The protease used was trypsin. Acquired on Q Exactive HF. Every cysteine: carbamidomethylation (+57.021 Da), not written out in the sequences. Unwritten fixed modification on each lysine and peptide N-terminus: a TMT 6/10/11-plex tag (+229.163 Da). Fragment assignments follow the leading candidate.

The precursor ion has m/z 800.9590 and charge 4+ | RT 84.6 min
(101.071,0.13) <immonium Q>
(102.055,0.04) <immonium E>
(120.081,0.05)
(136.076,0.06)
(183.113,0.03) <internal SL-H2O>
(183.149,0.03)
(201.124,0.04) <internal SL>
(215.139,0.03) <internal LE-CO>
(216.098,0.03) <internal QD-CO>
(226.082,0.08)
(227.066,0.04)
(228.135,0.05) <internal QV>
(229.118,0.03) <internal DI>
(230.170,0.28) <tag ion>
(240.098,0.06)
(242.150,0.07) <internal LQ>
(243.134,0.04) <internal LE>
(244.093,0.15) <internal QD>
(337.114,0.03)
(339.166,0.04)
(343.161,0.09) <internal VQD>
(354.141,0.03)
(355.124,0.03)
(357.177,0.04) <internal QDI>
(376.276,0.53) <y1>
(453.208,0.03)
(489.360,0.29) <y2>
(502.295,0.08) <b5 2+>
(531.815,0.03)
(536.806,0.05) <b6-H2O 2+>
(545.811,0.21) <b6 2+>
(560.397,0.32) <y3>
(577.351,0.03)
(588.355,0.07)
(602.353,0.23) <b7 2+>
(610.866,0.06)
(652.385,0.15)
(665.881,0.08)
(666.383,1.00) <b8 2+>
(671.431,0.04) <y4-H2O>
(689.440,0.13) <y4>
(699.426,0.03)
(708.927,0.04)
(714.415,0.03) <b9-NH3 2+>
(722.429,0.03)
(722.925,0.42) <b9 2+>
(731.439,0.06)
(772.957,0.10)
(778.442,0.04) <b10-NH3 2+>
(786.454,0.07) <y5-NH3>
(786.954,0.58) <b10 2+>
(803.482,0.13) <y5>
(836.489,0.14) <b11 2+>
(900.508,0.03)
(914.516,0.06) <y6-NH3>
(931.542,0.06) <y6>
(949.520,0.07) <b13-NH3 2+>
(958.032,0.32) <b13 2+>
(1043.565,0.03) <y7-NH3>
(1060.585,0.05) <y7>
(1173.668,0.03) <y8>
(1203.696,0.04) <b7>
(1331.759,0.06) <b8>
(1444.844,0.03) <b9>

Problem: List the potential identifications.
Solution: ASKEESLQIQVQDILEQNEALK, firm

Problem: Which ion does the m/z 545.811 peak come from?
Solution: Assignment for m/z 545.811: b6 2+, i.e. the first 6 residues (ASKEES), charge 2+.

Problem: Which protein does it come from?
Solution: Kinectin (Ktn1, Q61595), residues 564 to 585.

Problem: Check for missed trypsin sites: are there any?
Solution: The enzyme failed to cut after K3, giving a count of 1.

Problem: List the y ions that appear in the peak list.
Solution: y1, y2, y3, y4, y5, y6, y7 and y8.